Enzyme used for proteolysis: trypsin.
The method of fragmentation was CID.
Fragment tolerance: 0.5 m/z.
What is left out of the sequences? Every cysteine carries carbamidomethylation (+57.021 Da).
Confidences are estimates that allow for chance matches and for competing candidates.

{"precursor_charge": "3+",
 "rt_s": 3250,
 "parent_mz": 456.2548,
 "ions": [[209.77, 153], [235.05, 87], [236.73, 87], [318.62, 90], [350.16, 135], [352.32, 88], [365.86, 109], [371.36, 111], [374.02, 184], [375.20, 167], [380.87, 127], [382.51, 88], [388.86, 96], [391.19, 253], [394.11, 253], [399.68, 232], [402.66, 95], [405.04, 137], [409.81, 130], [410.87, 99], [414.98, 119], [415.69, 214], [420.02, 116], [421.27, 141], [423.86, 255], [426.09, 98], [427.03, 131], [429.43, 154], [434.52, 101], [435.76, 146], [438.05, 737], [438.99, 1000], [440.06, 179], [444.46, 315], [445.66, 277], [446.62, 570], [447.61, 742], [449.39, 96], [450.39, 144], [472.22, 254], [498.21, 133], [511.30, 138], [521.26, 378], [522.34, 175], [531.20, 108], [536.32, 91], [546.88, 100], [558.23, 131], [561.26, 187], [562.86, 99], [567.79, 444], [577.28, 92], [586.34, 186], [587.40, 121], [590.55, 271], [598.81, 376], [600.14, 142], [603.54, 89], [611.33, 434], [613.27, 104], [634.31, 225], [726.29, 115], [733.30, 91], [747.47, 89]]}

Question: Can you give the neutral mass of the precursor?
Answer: 1365.743 Da, which is the difference m/z − 1.00728 multiplied by 3.

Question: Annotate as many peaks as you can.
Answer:
375.20 y3 +ISR
472.22 y4 +P
586.34 y5 +N
733.30 y6 +M[Oxidation]
423.86 y7++ +I
598.81 y11++
521.26 b6
391.19 b8++ +IM[Oxidation]
634.31 b7 or y12++
522.34 b6 isotope

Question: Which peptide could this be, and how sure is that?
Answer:
1. VAGPPVIM[Oxidation]NPISR | 0.99